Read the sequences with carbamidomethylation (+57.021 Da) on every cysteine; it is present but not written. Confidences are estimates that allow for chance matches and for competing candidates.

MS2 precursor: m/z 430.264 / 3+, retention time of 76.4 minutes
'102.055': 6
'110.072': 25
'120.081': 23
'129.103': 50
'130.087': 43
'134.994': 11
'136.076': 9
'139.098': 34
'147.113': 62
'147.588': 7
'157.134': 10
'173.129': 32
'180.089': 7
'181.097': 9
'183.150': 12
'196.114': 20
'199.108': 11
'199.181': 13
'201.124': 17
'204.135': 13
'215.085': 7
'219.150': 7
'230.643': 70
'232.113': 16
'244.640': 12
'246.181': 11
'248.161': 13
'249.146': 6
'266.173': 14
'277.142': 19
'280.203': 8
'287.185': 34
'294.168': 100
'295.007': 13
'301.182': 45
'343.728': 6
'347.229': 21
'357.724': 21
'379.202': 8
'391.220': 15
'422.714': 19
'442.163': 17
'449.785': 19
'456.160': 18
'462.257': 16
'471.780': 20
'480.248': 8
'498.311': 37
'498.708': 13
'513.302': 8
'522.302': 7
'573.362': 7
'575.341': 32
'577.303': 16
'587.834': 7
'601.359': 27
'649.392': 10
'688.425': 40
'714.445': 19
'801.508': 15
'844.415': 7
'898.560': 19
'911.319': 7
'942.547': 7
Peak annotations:
immonium H 110.072
y1-H2O 129.103
y1-NH3 130.087
y1 147.113
b2 2+ 147.588
int(TV-CO) 173.129
b3 2+ 196.114
int(TV) 201.124
b4 2+ 244.640
y2 246.181
a2 266.173
b2-NH3 277.142
b2 294.168
b5 2+ 301.182
y3 347.229
b6 2+ 357.724
b3 391.220
y8 2+ 449.785
y4 462.257
b8 2+ 471.780
y9 2+ 498.311
b9-H2O 2+ 513.302
b9 2+ 522.302
a5 573.362
y5 575.341
b5 601.359
int(PPLLLD) 649.392
y6 688.425
b6 714.445
y7 801.508
y8 898.560
b8 942.547
Proposed sequence: RHPPLLLDTVK, confident, 99%
Mods: none; Matched intensity: 63%; Order taken from the database: R1-H2

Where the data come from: Sampled organism(s): Mus musculus. Sample conditions: material: primary hepatocytes; genotype: liver-specific Cluh knockout. For digestion, trypsin was used. Instrument: Q Exactive (fragmentation by HCD).